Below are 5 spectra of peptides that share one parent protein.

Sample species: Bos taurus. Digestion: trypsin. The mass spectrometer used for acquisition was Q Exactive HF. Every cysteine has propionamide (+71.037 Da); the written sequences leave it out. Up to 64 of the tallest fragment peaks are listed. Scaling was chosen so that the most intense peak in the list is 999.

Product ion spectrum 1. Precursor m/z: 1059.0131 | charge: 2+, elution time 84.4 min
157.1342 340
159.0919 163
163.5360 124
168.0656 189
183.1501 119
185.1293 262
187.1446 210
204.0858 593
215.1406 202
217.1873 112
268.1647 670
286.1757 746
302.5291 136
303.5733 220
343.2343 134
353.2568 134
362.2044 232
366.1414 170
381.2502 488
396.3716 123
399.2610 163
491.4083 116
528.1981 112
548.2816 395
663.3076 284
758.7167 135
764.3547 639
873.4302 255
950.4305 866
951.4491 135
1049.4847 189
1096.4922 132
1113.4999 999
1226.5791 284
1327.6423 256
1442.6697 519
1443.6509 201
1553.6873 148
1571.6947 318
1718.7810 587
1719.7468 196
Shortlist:
- AITIFEDTIYWTDWNTK - firm
Labelled peaks:
157.1342 340 a2
159.0919 163 immonium W
163.5360 124 ?
168.0656 189 ?
183.1501 119 ?
185.1293 262 b2
187.1446 210 IT-CO internal
204.0858 593 ?
215.1406 202 IT internal
217.1873 112 ?
268.1647 670 b3-H2O
286.1757 746 b3
302.5291 136 ?
303.5733 220 ?
343.2343 134 ?
353.2568 134 ?
362.2044 232 y3
366.1414 170 ?
381.2502 488 b4-H2O
396.3716 123 ?
399.2610 163 b4
491.4083 116 ?
528.1981 112 ?
548.2816 395 y4
663.3076 284 y5
758.7167 135 ?
764.3547 639 y6
873.4302 255 b8-H2O
950.4305 866 y7
951.4491 135 ?
1049.4847 189 ?
1096.4922 132 y8-NH3
1113.4999 999 y8
1226.5791 284 y9
1327.6423 256 y10
1442.6697 519 y11
1443.6509 201 ?
1553.6873 148 y12-H2O
1571.6947 318 y12
1718.7810 587 y13
1719.7468 196 ?

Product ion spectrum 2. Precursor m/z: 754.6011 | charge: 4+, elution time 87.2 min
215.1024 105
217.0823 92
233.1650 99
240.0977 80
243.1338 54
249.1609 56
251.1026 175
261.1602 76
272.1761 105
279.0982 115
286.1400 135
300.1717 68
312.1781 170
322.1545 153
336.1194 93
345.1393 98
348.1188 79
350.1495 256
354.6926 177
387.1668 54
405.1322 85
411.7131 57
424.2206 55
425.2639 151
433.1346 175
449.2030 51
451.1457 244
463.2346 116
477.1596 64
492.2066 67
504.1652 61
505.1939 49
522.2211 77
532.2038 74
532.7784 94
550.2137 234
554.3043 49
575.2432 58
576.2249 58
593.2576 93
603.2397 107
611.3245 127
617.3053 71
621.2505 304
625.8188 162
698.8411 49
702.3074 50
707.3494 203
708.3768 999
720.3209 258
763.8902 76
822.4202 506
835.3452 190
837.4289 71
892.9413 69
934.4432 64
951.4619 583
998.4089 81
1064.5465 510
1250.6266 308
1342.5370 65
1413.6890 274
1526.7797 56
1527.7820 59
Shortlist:
- N[Deamidated]GYDVAVDYSEQFIYWLENPGEIHR - firm
Labelled peaks:
215.1024 105 DV internal
217.0823 92 SE internal
233.1650 99 FI-CO internal
240.0977 80 ?
243.1338 54 LE internal
249.1609 56 ?
251.1026 175 YS internal
261.1602 76 FI internal
272.1761 105 WL-CO internal
279.0982 115 YD internal
286.1400 135 DVA internal
300.1717 68 WL internal
312.1781 170 y2
322.1545 153 YW-CO internal
336.1194 93 b3
345.1393 98 SEQ internal
348.1188 79 ?
350.1495 256 YW internal
354.6926 177 y6²⁺
387.1668 54 ?
405.1322 85 ?
411.7131 57 y7²⁺
424.2206 55 FIY internal
425.2639 151 y3
433.1346 175 b4-H2O
449.2030 51 YDVA internal
451.1457 244 b4
463.2346 116 IYW internal
477.1596 64 ?
492.2066 67 SEQF internal
504.1652 61 ?
505.1939 49 ?
522.2211 77 a5
532.2038 74 b5-H2O
532.7784 94 y9²⁺
550.2137 234 b5
554.3043 49 y4
575.2432 58 ?
576.2249 58 ?
593.2576 93 a6
603.2397 107 b6-H2O
611.3245 127 y5
617.3053 71 y10-NH3²⁺
621.2505 304 b6
625.8188 162 y10²⁺
698.8411 49 y11-NH3²⁺
702.3074 50 b7-H2O
707.3494 203 y11²⁺
708.3768 999 y6
720.3209 258 b7
763.8902 76 y12²⁺
822.4202 506 y7
835.3452 190 b8
837.4289 71 y13²⁺
892.9413 69 y14-NH3²⁺
934.4432 64 y8-NH3
951.4619 583 y8
998.4089 81 b9
1064.5465 510 y9
1250.6266 308 y10
1342.5370 65 b12
1413.6890 274 y11
1526.7797 56 y12
1527.7820 59 y12 M+1

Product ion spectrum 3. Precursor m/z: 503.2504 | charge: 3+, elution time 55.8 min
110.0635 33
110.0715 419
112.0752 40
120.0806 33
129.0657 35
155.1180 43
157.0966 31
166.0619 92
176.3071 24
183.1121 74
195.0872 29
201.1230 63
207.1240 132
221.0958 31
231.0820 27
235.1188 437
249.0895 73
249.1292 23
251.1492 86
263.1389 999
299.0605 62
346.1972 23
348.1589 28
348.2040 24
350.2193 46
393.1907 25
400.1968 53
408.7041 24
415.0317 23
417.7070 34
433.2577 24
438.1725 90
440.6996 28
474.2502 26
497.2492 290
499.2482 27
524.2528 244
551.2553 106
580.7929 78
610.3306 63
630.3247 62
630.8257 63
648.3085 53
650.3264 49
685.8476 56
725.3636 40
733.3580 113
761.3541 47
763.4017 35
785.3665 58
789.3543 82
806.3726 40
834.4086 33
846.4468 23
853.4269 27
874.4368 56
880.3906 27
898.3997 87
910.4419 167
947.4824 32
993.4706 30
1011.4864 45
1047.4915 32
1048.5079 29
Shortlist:
- M[Oxidation]TVIHGGADIPHPF - firm
Labelled peaks:
110.0635 33 ?
110.0715 419 immonium H
112.0752 40 ?
120.0806 33 immonium F
129.0657 35 GA internal
155.1180 43 ?
157.0966 31 ?
166.0619 92 ?
176.3071 24 ?
183.1121 74 TV-H2O internal
195.0872 29 HG internal
201.1230 63 TV internal
207.1240 132 PH-CO internal
221.0958 31 a2
231.0820 27 b2-H2O
235.1188 437 PH internal
249.0895 73 b2
249.1292 23 y4²⁺
251.1492 86 IH internal
263.1389 999 y2
299.0605 62 ?
346.1972 23 ?
348.1589 28 b3
348.2040 24 IPH internal
350.2193 46 VIH internal
393.1907 25 ?
400.1968 53 y3
408.7041 24 ?
415.0317 23 ?
417.7070 34 ?
433.2577 24 ?
438.1725 90 ?
440.6996 28 b9-H2O²⁺
474.2502 26 ?
497.2492 290 y4
499.2482 27 ?
524.2528 244 y10²⁺
551.2553 106 ?
580.7929 78 y11²⁺
610.3306 63 y5
630.3247 62 y12²⁺
630.8257 63 y12²⁺ M+1
648.3085 53 ?
650.3264 49 ?
685.8476 56 ?
725.3636 40 y6
733.3580 113 ?
761.3541 47 ?
763.4017 35 ?
785.3665 58 ?
789.3543 82 ?
806.3726 40 ?
834.4086 33 b9-CH4SO
846.4468 23 ?
853.4269 27 y8
874.4368 56 ?
880.3906 27 b9-H2O
898.3997 87 b9
910.4419 167 y9
947.4824 32 ?
993.4706 30 b10-H2O
1011.4864 45 b10
1047.4915 32 y10
1048.5079 29 ?

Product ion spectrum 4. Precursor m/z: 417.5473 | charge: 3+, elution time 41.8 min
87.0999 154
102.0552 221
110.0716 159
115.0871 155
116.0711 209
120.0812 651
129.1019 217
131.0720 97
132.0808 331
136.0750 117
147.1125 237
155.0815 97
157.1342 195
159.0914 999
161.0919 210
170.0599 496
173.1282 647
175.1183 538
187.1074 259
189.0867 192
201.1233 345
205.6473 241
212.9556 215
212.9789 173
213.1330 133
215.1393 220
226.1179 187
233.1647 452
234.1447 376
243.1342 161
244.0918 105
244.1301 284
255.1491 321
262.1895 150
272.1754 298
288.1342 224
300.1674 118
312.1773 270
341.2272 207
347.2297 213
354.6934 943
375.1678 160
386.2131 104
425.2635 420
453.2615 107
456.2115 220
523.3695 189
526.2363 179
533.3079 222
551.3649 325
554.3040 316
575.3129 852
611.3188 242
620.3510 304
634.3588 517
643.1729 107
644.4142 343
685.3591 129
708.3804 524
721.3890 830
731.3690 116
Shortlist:
- WLENPGEIHR - firm
Labelled peaks:
87.0999 154 ?
102.0552 221 immonium E
110.0716 159 immonium H
115.0871 155 ?
116.0711 209 ?
120.0812 651 ?
129.1019 217 ?
131.0720 97 ?
132.0808 331 ?
136.0750 117 ?
147.1125 237 ?
155.0815 97 ?
157.1342 195 ?
159.0914 999 immonium W
161.0919 210 ?
170.0599 496 ?
173.1282 647 ?
175.1183 538 y1
187.1074 259 ?
189.0867 192 ?
201.1233 345 ?
205.6473 241 ?
212.9556 215 ?
212.9789 173 ?
213.1330 133 y3²⁺
215.1393 220 ?
226.1179 187 ?
233.1647 452 ?
234.1447 376 ?
243.1342 161 ?
244.0918 105 ?
244.1301 284 ?
255.1491 321 ?
262.1895 150 ?
272.1754 298 a2
288.1342 224 ?
300.1674 118 b2
312.1773 270 y2
341.2272 207 ?
347.2297 213 ?
354.6934 943 y6²⁺
375.1678 160 ?
386.2131 104 ?
425.2635 420 y3
453.2615 107 ?
456.2115 220 ?
523.3695 189 ?
526.2363 179 b4-NH3
533.3079 222 ?
551.3649 325 ?
554.3040 316 y4
575.3129 852 ?
611.3188 242 y5
620.3510 304 ?
634.3588 517 ?
643.1729 107 ?
644.4142 343 ?
685.3591 129 ?
708.3804 524 y6
721.3890 830 ?
731.3690 116 ?

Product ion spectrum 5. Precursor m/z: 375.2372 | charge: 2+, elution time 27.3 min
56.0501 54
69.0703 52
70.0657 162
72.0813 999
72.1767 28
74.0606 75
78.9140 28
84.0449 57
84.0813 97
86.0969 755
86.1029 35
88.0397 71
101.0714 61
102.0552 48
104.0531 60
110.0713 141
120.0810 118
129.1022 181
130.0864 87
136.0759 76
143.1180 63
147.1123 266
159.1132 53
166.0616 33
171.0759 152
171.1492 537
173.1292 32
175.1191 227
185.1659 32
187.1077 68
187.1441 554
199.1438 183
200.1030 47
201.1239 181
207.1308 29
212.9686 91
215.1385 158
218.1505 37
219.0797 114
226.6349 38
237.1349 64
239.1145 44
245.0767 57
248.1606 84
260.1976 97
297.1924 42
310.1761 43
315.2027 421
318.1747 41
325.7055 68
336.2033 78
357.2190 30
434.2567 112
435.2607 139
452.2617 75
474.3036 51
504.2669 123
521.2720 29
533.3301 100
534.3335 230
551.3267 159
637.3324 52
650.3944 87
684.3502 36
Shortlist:
- VVVHPAK - firm
Labelled peaks:
56.0501 54 ?
69.0703 52 ?
70.0657 162 immonium P
72.0813 999 immonium V
72.1767 28 ?
74.0606 75 ?
78.9140 28 ?
84.0449 57 ?
84.0813 97 immonium K-NH3
86.0969 755 ?
86.1029 35 ?
88.0397 71 ?
101.0714 61 ?
102.0552 48 ?
104.0531 60 ?
110.0713 141 immonium H
120.0810 118 ?
129.1022 181 y1-H2O
130.0864 87 y1-NH3
136.0759 76 ?
143.1180 63 ?
147.1123 266 y1
159.1132 53 ?
166.0616 33 ?
171.0759 152 ?
171.1492 537 a2
173.1292 32 ?
175.1191 227 ?
185.1659 32 ?
187.1077 68 ?
187.1441 554 ?
199.1438 183 b2
200.1030 47 ?
201.1239 181 y2-NH3
207.1308 29 ?
212.9686 91 ?
215.1385 158 ?
218.1505 37 y2
219.0797 114 ?
226.6349 38 y4²⁺
237.1349 64 VH internal
239.1145 44 ?
245.0767 57 ?
248.1606 84 ?
260.1976 97 ?
297.1924 42 y3-H2O
310.1761 43 ?
315.2027 421 y3
318.1747 41 ?
325.7055 68 y6²⁺
336.2033 78 VVH internal
357.2190 30 ?
434.2567 112 ?
435.2607 139 ?
452.2617 75 y4
474.3036 51 ?
504.2669 123 ?
521.2720 29 ?
533.3301 100 ?
534.3335 230 ?
551.3267 159 y5
637.3324 52 ?
650.3944 87 y6
684.3502 36 ?

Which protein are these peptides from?
Low-density lipoprotein receptor-related protein 2 (LRP2, F1N6H1).